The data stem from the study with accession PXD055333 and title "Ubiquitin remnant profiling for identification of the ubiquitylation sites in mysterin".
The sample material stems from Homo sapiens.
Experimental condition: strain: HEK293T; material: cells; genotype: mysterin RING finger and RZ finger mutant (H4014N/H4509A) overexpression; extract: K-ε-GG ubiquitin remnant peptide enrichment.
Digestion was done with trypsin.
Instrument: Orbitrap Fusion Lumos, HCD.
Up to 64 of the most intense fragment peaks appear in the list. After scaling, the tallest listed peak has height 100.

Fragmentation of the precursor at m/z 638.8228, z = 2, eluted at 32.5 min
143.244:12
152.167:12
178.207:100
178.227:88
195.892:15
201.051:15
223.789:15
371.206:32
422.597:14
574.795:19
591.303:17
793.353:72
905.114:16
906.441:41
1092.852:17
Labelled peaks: b3 at 371.206; y9++ at 574.795; y7 at 793.353; y8 at 906.441
Leading candidate: AGK[GG]ITDEEATK
Probability: 90%
Modified residues: a diglycine remnant of ubiquitin on K3
Calculated mass: 1275.6307 Da
Error: +0.3 ppm
Matched intensity: 34%
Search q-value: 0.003
Source protein: ATP-dependent 6-phosphofructokinase, muscle type (PFKM, P08237)
Species: Homo sapiens